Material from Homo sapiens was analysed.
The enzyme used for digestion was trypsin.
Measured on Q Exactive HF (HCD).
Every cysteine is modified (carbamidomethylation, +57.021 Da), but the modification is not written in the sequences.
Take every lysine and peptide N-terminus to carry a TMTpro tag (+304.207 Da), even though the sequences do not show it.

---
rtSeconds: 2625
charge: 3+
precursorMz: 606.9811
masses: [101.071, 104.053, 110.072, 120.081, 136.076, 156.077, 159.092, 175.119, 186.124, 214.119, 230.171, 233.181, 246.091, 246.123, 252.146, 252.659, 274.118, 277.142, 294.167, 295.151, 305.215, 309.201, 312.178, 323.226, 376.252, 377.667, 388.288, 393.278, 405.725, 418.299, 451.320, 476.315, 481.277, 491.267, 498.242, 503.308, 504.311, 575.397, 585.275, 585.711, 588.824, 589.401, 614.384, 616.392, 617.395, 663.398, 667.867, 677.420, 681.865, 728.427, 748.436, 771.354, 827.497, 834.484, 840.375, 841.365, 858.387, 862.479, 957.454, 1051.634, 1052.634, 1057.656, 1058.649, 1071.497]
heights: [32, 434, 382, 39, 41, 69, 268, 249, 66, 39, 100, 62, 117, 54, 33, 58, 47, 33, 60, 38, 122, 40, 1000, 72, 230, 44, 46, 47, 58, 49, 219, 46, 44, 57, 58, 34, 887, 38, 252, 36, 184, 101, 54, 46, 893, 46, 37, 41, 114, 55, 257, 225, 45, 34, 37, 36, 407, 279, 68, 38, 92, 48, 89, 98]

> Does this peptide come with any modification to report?
None to report.

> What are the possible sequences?
AQIMNVSWSADHR
Probability: 99%

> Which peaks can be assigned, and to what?
175.119 y1; 312.178 y2; 498.242 y4; 585.275 y5; 771.354 y6; 858.387 y7; 957.454 y8; 1071.497 y9; 376.252 b1; 504.311 b2; 617.395 b3; 748.436 b4; 862.479 b5; 294.167 y2-H2O; 295.151 y2-NH3; 377.667 y6-NH3(2+); 840.375 y7-H2O; 841.365 y7-NH3; 476.315 a2; 589.401 a3; 834.484 a5; 186.124 internal NV-CO; 214.119 internal NV; 246.091 internal MN; 246.123 internal SW-CO; 274.118 internal SW; 101.071 immonium Q; 104.053 immonium M; 110.072 immonium H; 159.092 immonium W; 305.215 cleaved tag

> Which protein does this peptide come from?
Lipoamide acyltransferase component of branched-chain alpha-keto acid dehydrogenase complex, mitochondrial (DBT, P11182), residues 441 to 453.

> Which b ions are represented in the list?
b1, b2, b3, b4 and b5.

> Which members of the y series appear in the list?
y1, y2, y4, y5, y6, y7, y8 and y9.

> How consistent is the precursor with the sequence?
Calculated m/z: 606.9795; error: +2.6 ppm.